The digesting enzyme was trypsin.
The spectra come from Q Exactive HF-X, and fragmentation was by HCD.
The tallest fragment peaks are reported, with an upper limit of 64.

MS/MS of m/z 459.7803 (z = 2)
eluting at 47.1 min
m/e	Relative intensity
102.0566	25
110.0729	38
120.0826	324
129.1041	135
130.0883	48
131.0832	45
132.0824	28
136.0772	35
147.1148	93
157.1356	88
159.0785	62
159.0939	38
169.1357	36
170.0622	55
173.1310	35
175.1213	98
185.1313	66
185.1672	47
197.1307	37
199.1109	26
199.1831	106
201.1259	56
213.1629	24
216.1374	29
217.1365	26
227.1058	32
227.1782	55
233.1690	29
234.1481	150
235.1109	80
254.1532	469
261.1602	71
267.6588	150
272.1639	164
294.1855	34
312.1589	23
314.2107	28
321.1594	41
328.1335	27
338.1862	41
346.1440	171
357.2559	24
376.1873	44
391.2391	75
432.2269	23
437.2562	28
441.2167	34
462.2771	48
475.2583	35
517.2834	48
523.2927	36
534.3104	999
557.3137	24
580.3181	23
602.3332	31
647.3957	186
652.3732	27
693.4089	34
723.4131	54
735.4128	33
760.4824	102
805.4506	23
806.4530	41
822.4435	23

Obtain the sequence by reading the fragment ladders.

With m/z 459.7803 and charge 2+, the precursor has a neutral mass of 917.546 Da.

y ladder as read from the C-terminus, with water plus a proton (19.018) as the base:
y1 175.1213: +156.1035 = R
y2 338.1862: +163.0649 = Y
y3 437.2562: +99.0700 = V
y4 534.3104: +97.0542 = P
y5 647.3957: +113.0853 = L/I
y6 760.4824: +113.0867 = L/I
Beyond the last y ion, up to the whole peptide (MH+): 158.07 = a mass that would fit A + S, or G + T

b series read N-terminus first; origin at a proton (1.007):
b2 159.0785: +158.0712 = a mass that would fit A + S, or G + T
b3 272.1639: +113.0854 = L/I

From these steps alone: {158.0712}LLPVYR. Each L may be isoleucine.

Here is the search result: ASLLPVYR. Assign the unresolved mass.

- AS: calculated 158.069, observed 158.0712
Total: 917.533 Da calculated, 917.546 Da from the precursor.

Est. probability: 0.99
Peak annotations:
175.1213,y1 +R
338.1862,y2 +Y
437.2562,y3 +V
534.3104,y4 +P
267.6588,y4^2
647.3957,y5 +L
760.4824,y6 +L
159.0785,b2 +AS
272.1639,b3 +L
321.1594,y2-17
517.2834,y4-17
254.1532,b3-18
131.0832,a2
169.1357,internal PV-28
173.1310,internal SL-28
197.1307,internal PV
199.1831,internal LL-28
201.1259,internal SL
227.1782,internal LL
314.2107,internal SLL
136.0772,imm Y